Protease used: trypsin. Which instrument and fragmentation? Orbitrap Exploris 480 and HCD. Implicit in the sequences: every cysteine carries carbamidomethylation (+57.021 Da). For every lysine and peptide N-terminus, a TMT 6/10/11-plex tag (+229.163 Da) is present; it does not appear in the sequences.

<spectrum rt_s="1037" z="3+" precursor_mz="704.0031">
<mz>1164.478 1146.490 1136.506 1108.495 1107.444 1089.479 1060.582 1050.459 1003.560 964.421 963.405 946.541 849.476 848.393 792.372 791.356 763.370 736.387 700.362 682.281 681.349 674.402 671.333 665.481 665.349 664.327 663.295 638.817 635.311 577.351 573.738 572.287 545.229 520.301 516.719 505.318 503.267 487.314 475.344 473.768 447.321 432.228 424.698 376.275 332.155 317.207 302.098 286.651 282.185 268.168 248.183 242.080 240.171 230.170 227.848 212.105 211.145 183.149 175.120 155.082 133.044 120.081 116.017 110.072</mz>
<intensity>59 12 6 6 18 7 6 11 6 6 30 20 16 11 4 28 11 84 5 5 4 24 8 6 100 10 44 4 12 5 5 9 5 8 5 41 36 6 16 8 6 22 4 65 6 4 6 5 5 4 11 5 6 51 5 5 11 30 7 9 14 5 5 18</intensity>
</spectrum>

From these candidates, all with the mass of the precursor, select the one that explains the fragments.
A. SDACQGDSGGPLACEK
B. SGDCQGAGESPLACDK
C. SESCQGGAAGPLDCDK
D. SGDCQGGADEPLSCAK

Selected: A, SDACQGDSGGPLACEK. b and y ions matched in the spectrum: 18 for A, 3 for B, 2 for C and 4 for D.

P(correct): 0.99
Ion assignments: 376.275 = y1, 505.318 = y2, 665.349 = y3, 736.387 = y4, 849.476 = y5, 946.541 = y6, 473.768 = y6^2, 1003.560 = y7, 1060.582 = y8, 317.207 = b1, 432.228 = b2, 503.267 = b3, 663.295 = b4, 791.356 = b5, 848.393 = b6, 963.405 = b7, 1107.444 = b9, 1164.478 = b10, 487.314 = y2-H2O, 1146.490 = b10-H2O, 155.082 = GP internal, 183.149 = PL-CO internal, 211.145 = PL internal, 212.105 = GGP internal, 268.168 = GPL internal, 133.044 = imm(C(cam)), 230.170 = intact tag